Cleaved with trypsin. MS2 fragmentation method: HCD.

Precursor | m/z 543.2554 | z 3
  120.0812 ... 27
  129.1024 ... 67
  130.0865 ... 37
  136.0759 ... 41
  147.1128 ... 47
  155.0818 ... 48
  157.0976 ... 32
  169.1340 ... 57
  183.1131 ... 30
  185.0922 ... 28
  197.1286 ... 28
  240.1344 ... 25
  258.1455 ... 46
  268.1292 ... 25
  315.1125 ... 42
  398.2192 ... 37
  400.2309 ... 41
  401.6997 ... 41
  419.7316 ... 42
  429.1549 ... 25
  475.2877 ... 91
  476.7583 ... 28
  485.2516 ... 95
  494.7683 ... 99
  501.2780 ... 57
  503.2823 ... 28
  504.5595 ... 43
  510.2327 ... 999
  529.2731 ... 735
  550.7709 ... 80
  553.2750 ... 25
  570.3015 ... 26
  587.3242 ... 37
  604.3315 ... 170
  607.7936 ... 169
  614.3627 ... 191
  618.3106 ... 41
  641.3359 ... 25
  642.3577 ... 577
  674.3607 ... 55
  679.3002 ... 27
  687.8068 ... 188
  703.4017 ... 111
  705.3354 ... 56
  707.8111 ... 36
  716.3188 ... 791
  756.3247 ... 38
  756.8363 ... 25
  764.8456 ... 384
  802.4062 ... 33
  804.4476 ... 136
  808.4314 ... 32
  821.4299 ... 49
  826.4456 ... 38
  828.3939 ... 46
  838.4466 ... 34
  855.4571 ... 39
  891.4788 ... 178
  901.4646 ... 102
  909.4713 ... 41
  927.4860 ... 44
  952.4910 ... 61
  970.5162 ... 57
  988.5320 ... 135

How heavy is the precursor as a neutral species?
The neutral mass is 1626.744 Da, from (m/z − 1.00728) × 3.

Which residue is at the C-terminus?
That is arginine (R).

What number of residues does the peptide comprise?
14 amino acid residues.

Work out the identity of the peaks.
120.0812 imm F, 169.1340 a(2), 197.1286 b(2), 315.1125 int(PGC[+57.0215]), 419.7316 y(7)^2+, 429.1549 int(PGC[+57.0215]N), 485.2516 y(8)^2+, 510.2327 y(13)^3+, 550.7709 y(9)^2+, 587.3242 y(5)-NH3, 607.7936 y(10)^2+, 674.3607 y(6)-NH3, 679.3002 y(11)-NH3^2+, 687.8068 y(11)^2+, 707.8111 y(12)-NH3^2+, 716.3188 y(12)^2+, 756.3247 y(13)-NH3^2+, 764.8456 y(13)^2+, 821.4299 y(7)-NH3, 838.4466 y(7)

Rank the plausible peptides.
VPGC[+57.0215]NMMFSSVRSR [99%]